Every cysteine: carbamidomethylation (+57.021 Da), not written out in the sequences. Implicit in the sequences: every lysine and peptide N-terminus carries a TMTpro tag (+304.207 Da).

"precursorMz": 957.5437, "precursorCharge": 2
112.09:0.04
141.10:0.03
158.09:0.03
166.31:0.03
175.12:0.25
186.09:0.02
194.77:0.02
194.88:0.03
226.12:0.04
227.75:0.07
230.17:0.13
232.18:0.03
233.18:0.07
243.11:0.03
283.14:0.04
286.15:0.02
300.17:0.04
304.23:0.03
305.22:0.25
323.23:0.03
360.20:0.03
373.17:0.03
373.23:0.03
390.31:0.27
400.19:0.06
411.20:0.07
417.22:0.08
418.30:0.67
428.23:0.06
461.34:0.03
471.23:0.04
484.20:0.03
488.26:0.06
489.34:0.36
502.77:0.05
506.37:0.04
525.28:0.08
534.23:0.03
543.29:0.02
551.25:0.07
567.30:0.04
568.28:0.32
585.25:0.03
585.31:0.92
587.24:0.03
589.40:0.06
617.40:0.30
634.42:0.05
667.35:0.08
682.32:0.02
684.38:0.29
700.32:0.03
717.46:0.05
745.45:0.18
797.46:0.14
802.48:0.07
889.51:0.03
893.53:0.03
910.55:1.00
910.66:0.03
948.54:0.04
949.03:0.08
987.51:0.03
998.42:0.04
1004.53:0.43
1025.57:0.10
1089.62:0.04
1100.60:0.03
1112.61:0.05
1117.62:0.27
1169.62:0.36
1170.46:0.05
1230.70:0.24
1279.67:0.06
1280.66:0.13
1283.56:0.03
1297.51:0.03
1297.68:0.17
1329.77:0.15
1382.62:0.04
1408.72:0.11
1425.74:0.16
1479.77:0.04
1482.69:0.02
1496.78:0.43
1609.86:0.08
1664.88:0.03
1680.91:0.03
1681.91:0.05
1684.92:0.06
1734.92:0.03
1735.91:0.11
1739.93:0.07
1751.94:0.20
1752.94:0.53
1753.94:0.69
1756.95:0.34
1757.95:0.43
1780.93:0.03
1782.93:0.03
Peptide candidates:
1) LAQQGSDLIVPAGGQR - 0.99
Formula: C76[13C]7H141N23[15N]2O26
Theoretical neutral mass: 1913.0655 Da
Mass error: +3.8 ppm
Intensity explained: 68%
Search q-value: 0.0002
Protein match: Arfaptin-1 (ARFIP1, P53367)
Protein positions: 88-103
Neutral mass: 1913.073 Da
Assigned peaks:
- y1, 175.12
- y3, 360.20
- y4, 417.22
- y5, 488.26
- y6, 585.31
- y7, 684.38
- y8, 797.46
- y9, 910.55
- y10, 1025.57
- y11, 1112.61
- y12, 1169.62
- y13, 1297.68
- y14, 1425.74
- y15, 1496.78
- b1, 418.30
- b2, 489.34
- b3, 617.40
- b4, 745.45
- b5, 802.48
- b6, 889.51
- b7, 1004.53
- b8, 1117.62
- b9, 1230.70
- b10, 1329.77
- y1-NH3, 158.09
- y2-NH3, 286.15
- y4-NH3, 400.19
- y5-NH3, 471.23
- y6-NH3, 568.28
- y7-NH3, 667.35
- y9-NH3, 893.53
- y13-H2O, 1279.67
- y13-NH3, 1280.66
- y14-NH3, 1408.72
- y15-NH3, 1479.77
- b7-NH3, 987.51
- b8-NH3, 1100.60
- a1, 390.31
- a2, 461.34
- a3, 589.40
- a4, 717.46
- a8, 1089.62
- parent-H2O++, 948.54
- parent-NH3++, 949.03
- int(QG), 186.09
- int(PAG), 226.12
- int(GGQ), 243.11
- int(PAGG), 283.14
- int(GSDL), 373.17
- int(PAGGQ), 411.20
- imm R-NH3, 112.09
- whole tag, 305.22

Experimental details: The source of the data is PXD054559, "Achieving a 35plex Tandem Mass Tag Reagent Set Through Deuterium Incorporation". Sample source (organism): Homo sapiens. Sample details: material: cells. Peptides were produced with trypsin as the protease. Note that fragmentation was by HCD.